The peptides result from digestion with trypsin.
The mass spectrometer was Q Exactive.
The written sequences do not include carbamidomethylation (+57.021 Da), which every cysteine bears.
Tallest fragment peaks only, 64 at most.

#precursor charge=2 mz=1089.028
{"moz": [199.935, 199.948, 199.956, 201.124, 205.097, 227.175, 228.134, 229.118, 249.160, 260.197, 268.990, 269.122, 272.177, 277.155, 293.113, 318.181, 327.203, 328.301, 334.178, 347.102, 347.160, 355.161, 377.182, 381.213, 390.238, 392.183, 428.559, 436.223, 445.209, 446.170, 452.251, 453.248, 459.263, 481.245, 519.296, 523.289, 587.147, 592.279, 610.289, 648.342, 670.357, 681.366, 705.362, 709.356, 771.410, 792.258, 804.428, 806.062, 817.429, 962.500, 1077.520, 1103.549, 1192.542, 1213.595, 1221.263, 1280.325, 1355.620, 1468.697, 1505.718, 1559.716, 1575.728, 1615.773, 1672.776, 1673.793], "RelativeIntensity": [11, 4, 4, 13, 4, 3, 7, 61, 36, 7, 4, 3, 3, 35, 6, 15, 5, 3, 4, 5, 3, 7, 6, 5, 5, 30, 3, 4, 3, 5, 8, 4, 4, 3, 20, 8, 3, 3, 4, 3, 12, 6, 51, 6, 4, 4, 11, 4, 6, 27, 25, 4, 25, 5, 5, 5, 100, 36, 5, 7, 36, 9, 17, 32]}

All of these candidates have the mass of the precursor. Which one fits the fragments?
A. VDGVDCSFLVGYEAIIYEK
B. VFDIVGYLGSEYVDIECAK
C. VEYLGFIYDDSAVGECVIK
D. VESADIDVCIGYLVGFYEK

VEYLGFIYDDSAVGECVIK, candidate C. The number of matched b and y ions is 0 for A, 0 for B, 15 for C and 1 for D.

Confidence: near certain
Matched peaks: 1355.62 (y12+); 229.12 (b2+); 705.36 (y6+); 1468.70 (y13+); 249.16 (int(YL-CO)); 277.16 (int(YL)); 1673.79 (y15+ isotope); 392.18 (b3+); 962.50 (y9+); 1192.54 (y11+); 1077.52 (y10+); 519.30 (y4+); 1672.78 (y15+); 318.18 (int(LGF)); 201.12 (a2+); 804.43 (y7+); 1615.77 (y14+); 228.13 (int(AVG)); 260.20 (y2+); 709.36 (b6+); 681.37 (a6+); 293.11 (int(EY)); 446.17 (int(VGEC)); 347.10 (int(GEC)); 334.18 (int(YLG)); 205.10 (int(GF)); 648.34 (y5+); 481.25 (int(YLGF))